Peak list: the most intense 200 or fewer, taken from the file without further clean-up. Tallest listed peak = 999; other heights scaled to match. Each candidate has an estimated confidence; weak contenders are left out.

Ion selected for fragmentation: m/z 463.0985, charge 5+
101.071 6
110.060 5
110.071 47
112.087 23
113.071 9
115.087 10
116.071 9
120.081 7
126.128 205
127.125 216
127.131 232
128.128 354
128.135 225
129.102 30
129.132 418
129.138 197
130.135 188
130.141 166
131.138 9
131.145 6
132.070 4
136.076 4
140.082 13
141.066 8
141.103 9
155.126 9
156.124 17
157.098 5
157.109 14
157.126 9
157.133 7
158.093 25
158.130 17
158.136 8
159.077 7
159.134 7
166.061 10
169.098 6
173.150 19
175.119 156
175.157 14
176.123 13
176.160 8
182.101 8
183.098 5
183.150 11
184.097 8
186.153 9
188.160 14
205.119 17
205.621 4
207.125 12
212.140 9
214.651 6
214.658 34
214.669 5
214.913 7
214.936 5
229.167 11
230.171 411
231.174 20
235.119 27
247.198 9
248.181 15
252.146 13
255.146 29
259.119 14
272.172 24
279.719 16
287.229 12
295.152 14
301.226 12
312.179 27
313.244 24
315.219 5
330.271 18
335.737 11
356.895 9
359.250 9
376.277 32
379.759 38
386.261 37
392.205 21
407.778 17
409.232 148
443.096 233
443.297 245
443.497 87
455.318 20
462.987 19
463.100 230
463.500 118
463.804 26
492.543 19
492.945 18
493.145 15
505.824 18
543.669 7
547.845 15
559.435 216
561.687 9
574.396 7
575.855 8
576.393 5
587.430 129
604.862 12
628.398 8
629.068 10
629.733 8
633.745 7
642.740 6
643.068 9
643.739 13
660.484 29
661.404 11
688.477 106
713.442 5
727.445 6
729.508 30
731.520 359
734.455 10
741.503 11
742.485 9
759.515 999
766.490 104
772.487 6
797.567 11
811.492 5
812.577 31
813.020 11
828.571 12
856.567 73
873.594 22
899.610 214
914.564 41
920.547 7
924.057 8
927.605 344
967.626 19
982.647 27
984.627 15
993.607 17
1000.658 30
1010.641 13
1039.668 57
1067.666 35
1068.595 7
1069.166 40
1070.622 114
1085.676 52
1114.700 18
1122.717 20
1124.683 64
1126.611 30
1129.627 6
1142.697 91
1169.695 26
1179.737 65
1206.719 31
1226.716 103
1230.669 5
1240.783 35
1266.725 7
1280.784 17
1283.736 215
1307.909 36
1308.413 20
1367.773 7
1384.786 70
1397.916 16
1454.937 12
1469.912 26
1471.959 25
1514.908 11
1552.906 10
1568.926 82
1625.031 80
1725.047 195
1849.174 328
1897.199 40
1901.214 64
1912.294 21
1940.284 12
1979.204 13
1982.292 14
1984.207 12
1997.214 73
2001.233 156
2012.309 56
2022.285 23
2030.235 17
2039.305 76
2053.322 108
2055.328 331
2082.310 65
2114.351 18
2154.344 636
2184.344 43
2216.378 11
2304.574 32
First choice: [TMT6plex]-K[TMT6plex]PLNK[TMT6plex]EGK[Succinyl]K[TMT6plex]PR (0.35)
What each peak is:
y1	175.119
y2	272.172
y3^2	315.219
y5	914.564
y8	1514.908
y10	1725.047
b1	587.430
b3	797.567
b6	1397.916
b7	1454.937
b8^3	561.687
y1-H2O	157.109
y1-NH3	158.093
y2-NH3	255.146
b9-H2O	2022.285
a1	559.435
precursor^5	463.100
imm R-NH3	112.087
whole tag	230.171
reporter ion	126.128
reporter ion	127.125
reporter ion	127.131
reporter ion	128.128
reporter ion	128.135
reporter ion	129.132
reporter ion	129.138
reporter ion	130.135
reporter ion	130.141
reporter ion	131.138
reporter ion	131.145
y1 isotope	176.123
whole tag isotope	231.174

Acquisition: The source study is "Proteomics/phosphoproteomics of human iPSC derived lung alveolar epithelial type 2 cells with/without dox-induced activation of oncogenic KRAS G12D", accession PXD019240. Sample: Homo sapiens. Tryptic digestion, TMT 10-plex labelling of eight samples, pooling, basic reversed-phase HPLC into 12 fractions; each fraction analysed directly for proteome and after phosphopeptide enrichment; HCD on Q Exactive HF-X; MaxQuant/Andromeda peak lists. Proteolysis was carried out with trypsin. Mass spectrometer: Q Exactive HF-X. These are deconvoluted peaks, so an ion of higher charge, the precursor included, can appear at its 1+ m/z.